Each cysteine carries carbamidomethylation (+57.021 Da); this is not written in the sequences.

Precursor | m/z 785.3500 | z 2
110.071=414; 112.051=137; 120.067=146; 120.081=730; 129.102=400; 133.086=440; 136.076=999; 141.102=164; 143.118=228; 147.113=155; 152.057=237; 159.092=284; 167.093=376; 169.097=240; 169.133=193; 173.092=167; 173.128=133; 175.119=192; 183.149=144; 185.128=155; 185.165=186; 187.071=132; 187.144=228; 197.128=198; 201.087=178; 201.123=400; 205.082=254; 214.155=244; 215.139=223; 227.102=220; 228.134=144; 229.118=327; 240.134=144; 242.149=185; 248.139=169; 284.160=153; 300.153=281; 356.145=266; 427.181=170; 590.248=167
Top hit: EAYPEEAYIADLDA
Confidence: 40%
Measured neutral mass: 1568.685 Da
Interpreted peaks: imm Y = 136.076, a2 = 173.092, y2-H2O = 187.071, b2 = 201.087, y2 = 205.082, y3-H2O = 300.153, PEE internal = 356.145, PEEA internal = 427.181, b5 = 590.248

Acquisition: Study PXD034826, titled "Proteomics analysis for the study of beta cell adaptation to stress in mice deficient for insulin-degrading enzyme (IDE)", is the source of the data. The analysed material came from Mus musculus. The study asks how deficiency of insulin-degrading enzyme (IDE) affects protein homeostasis and the unfolded protein response in pancreatic beta cells. Islets from three IDE knockout and three wild-type non-obese diabetic (NOD) mice were compared by label-free proteomics, each sample injected three times. Experimental condition: strain: NOD; material: pancreatic islets. Digest: trypsin. Measurements were performed with timsTOF as the instrument. Note that fragments of known charge are reported as if singly charged.